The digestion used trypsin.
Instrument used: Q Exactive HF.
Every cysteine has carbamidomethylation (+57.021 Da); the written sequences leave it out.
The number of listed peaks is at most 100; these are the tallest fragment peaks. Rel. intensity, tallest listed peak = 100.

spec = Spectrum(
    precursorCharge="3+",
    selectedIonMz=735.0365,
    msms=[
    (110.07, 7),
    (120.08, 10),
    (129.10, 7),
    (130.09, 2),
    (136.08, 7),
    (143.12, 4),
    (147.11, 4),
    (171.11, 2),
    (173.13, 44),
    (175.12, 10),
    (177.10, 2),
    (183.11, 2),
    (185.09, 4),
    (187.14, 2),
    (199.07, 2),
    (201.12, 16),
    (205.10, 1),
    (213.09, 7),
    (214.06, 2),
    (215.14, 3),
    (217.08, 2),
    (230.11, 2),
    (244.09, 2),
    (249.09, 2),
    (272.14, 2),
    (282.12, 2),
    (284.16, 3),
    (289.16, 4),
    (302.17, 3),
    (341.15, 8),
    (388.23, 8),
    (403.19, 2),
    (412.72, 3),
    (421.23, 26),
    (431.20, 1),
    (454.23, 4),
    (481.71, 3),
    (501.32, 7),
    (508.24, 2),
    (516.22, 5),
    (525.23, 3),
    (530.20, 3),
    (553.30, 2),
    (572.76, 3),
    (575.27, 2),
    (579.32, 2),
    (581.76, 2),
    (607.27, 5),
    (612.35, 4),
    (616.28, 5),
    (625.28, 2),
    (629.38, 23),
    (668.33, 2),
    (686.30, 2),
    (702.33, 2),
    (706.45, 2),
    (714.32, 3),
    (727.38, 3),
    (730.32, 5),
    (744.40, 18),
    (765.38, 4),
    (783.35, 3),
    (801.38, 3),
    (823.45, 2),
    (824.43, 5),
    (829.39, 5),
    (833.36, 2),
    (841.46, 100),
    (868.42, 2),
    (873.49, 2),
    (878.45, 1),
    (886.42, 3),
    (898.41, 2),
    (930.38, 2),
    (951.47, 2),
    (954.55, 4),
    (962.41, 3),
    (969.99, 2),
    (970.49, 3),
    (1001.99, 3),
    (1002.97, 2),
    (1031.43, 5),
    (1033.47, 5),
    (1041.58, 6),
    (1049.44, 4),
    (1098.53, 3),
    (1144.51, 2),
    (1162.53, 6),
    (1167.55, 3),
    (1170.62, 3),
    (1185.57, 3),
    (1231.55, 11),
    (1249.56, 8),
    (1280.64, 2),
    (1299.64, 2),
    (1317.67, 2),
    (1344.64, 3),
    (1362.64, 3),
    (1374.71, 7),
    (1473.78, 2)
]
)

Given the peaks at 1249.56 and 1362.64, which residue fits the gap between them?
Difference 113.08, in line with leucine or isoleucine (L/I) (residue mass 113.08).

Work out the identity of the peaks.
175.12 y1 +R, 289.16 y2 +N, 388.23 y3 +V, 501.32 y4 +L, 629.38 y5 +Q, 744.40 y6 +D, 841.46 y7 +P, 421.23 y7^2, 954.55 y8 +L, 1041.58 y9 +S, 1170.62 y10 +E, 1317.67 y11 +F, 1374.71 y12 +G, 1473.78 y13 +V, 951.47 y17^2, 1001.99 y18^2 +T, 668.33 y18^3, 201.12 b2 +SL, 302.17 b3 +T, 730.32 b7, 829.39 b8 +V, 886.42 b9 +G, 1033.47 b10 +F, 1162.53 b11 +E, 581.76 b11^2, 1249.56 b12 +S, 625.28 b12^2, 1362.64 b13 +L, 272.14 y2-NH3, 612.35 y5-NH3, 727.38 y6-NH3, 823.45 y7-H2O, 824.43 y7-NH3, 412.72 y7-NH3^2, 969.99 y18-CH4SO^2, 183.11 b2-H2O, 284.16 b3-H2O, 431.20 b4-H2O, 508.24 b10-H2O^2, 1098.53 b11-CH4SO, 1144.51 b11-H2O, 572.76 b11-H2O^2, 1231.55 b12-H2O, 616.28 b12-H2O^2, 1344.64 b13-H2O, 173.13 a2, 702.33 a7, 177.10 internal GF-CO, 185.09 internal PD-CO, 187.14 internal LT-CO, 199.07 internal ES-H2O, 205.10 internal GF, 213.09 internal PD, 215.14 internal LT, 217.08 internal ES, 244.09 internal DQ, 249.09 internal TM(ox), 282.12 internal SGH, 341.15 internal PDQ, 454.23 internal LPDQ, 553.30 internal PDQLV, 110.07 Imm-H, 120.08 Imm-F, 970.49 y18-CH4SO^2 13C

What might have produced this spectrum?
SLTM(ox)SGHVGFESLPDQLVNR
Match probability: 99%